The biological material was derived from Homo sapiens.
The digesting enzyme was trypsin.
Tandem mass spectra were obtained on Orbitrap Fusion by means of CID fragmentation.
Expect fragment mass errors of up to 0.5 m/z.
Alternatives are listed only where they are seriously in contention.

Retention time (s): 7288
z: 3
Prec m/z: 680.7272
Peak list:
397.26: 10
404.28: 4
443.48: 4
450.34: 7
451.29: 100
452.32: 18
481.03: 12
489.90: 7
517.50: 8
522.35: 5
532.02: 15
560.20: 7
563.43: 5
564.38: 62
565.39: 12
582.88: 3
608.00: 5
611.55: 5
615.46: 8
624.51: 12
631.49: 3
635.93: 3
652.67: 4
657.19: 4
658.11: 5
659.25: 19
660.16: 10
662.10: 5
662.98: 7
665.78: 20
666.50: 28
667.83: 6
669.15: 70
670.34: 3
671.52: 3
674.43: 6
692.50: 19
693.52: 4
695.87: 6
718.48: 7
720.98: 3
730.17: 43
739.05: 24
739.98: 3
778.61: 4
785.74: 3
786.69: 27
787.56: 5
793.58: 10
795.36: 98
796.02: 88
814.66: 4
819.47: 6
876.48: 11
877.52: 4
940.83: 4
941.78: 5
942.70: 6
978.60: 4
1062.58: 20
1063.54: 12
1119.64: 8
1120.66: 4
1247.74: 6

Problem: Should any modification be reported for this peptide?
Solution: Yes. Modification(s): a TMTpro tag on the N-terminus and a TMTpro tag on K13.

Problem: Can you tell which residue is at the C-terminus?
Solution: Residue: lysine (K).

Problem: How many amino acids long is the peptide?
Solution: 13 residues in total.

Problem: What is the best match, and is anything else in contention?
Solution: [TMTpro]-VLSNTGWGQTQIK[TMTpro]
Match confidence: very strong

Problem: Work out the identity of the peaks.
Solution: 451.29 is y1 | 795.36 is b12++ | 564.38 is y2 | 730.17 is b11-H2O++ | 786.69 is b12-H2O++ | 739.05 is b11++ | 665.78 is b10-H2O++ | 1062.58 is b7 | 692.50 is y3 | 452.32 is y1 isotope | 532.02 is b7++ | 565.39 is y2 isotope | 481.03 is y6-H2O++ | 1063.54 is b7 isotope | 624.51 is b9++ | 876.48 is b6 | 793.58 is y4 | 397.26 is y4++ | 517.50 is b2 | 1119.64 is b8 | 489.90 is y6++ | 718.48 is b4 | 674.43 is y3-H2O | 819.47 is b5 | 1247.74 is b9 | 611.55 is y8++ | 662.10 is y9++ | 404.28 is b1 | 877.52 is b6 isotope | 1120.66 is b8 isotope | 978.60 is y6 | 693.52 is y3 isotope | 582.88 is y7++

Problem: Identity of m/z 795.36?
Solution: The annotation at m/z 795.36 is b12++, which stands for the first 12 residues (VLSNTGWGQTQI), charge 2+.

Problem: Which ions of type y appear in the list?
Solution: y1, y2, y3, y4, y6, y7, y8 and y9.